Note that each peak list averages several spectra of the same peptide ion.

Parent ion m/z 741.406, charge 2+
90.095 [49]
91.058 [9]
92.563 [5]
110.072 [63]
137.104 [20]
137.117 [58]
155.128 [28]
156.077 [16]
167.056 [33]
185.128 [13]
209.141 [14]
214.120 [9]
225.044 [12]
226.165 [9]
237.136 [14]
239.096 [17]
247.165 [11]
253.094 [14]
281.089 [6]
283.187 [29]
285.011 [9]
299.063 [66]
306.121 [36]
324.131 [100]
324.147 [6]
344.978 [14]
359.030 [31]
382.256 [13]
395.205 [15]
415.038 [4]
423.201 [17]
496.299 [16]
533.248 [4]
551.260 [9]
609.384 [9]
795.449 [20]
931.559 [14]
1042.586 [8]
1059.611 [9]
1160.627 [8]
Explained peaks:
| m/z | ion |
|---|---|
| 110.072 | Imm-H |
| 137.117 | y1-H2O |
| 155.128 | y1 |
| 209.141 | y2-NH3 |
| 214.120 | int(NV) |
| 226.165 | y2 |
| 237.136 | int(HV) |
| 253.094 | int(DH) |
| 283.187 | y3 |
| 306.121 | b3-H2O |
| 324.131 | b3 |
| 382.256 | y4 |
| 395.205 | a4 |
| 423.201 | b4 |
| 496.299 | y5 |
| 533.248 | b5-H2O |
| 551.260 | b5 |
| 609.384 | y6 |
| 795.449 | y8 |
| 931.559 | y9 |
| 1042.586 | y10-NH3 |
| 1059.611 | y10 |
Match: ADHVQK[Label:13C(6)15N(2)]GEINVGAK[Label:13C(6)15N(2)] [almost certain]
Modified residues: a heavy SILAC label on K6 and a heavy SILAC label on K14
Molecular formula: C50[13C]12H104N16[15N]4O21
Matched intensity: 61%
Backbone bonds with an ion: 10 of 13
Species: Escherichia coli

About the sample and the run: In terms of species, the sample is from Escherichia coli. Fragmented by HCD.